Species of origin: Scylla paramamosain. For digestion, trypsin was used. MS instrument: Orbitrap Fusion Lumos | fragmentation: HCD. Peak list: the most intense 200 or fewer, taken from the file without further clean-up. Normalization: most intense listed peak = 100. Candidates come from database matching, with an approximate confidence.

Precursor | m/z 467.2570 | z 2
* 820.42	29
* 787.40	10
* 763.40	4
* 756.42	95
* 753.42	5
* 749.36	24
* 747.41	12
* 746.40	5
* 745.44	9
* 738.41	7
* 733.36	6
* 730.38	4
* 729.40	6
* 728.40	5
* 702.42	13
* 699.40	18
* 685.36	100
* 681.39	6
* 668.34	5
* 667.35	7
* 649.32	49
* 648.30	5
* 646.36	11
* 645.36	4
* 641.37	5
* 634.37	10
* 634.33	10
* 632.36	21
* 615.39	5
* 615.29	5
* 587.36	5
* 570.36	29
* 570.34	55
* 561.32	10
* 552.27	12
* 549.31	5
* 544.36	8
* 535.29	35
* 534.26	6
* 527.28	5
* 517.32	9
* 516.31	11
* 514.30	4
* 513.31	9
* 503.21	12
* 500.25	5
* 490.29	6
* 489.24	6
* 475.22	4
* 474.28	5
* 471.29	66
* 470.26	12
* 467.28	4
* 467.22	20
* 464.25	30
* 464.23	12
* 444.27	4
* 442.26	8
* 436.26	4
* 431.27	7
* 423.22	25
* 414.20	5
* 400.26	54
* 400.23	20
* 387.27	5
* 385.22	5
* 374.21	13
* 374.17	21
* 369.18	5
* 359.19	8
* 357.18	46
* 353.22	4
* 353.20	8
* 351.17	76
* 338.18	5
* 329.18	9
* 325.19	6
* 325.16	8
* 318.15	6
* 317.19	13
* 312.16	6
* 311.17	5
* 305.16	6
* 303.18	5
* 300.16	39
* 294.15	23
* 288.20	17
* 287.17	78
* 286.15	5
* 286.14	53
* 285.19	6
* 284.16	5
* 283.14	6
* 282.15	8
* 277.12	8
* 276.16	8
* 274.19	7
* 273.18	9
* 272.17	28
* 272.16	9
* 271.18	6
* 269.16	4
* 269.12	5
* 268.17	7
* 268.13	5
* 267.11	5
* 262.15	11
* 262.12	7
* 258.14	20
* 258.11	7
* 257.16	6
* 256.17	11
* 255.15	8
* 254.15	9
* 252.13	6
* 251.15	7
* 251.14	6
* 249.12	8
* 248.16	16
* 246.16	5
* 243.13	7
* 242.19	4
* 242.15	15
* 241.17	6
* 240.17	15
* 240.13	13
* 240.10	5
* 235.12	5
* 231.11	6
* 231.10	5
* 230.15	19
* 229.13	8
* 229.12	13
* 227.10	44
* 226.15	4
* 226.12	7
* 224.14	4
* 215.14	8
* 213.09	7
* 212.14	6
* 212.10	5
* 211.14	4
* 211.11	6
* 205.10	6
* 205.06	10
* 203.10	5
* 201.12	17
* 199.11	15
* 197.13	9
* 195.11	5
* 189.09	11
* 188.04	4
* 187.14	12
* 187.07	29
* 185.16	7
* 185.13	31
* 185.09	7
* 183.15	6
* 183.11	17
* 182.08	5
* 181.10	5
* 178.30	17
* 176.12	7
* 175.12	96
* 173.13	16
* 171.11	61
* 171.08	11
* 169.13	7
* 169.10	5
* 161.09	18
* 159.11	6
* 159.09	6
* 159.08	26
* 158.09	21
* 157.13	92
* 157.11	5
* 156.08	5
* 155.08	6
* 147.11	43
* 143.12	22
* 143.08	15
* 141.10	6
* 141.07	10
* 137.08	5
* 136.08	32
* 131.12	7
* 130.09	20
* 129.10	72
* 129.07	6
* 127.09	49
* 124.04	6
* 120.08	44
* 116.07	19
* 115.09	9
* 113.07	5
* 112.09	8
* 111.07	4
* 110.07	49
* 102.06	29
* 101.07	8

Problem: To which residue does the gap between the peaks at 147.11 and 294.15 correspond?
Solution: The residue mass of methionine (M) with oxidation is 147.04, which matches the gap of 147.04.

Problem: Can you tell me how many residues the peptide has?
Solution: 9 residues in total.

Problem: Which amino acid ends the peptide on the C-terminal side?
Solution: Lysine (K).

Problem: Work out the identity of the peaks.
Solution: 147.11 = y1 +K, 294.15 = y2 +M(+15.99), 351.17 = y3 +G, 464.25 = y4 +I, 535.29 = y5 +A, 763.40 = y7 +EV, 820.42 = y8 +G, 171.11 = b2 +IG, 300.16 = b3 +E, 470.26 = b5 +VA, 787.40 = b8 +IGM(+15.99), 129.10 = y1-H2O, 130.09 = y1-NH3, 230.15 = y2-CH4SO, 277.12 = y2-NH3, 287.17 = y3-CH4SO, 400.26 = y4-CH4SO, 471.29 = y5-CH4SO, 570.36 = y6-CH4SO, 699.40 = y7-CH4SO, 756.42 = y8-CH4SO, 282.15 = b3-H2O, 143.12 = a2, 272.16 = a3, 442.26 = a5, 102.06 = imm(E)

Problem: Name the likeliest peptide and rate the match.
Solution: IGEVAIGM(+15.99)K, firm, 99%

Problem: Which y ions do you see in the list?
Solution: y1, y2, y3, y4, y5, y7 and y8.

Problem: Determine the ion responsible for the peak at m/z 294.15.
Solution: The peak at m/z 294.15 is y2: the last 2 residues (MK), charge 1+.

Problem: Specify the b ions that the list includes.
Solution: b2, b3, b5 and b8.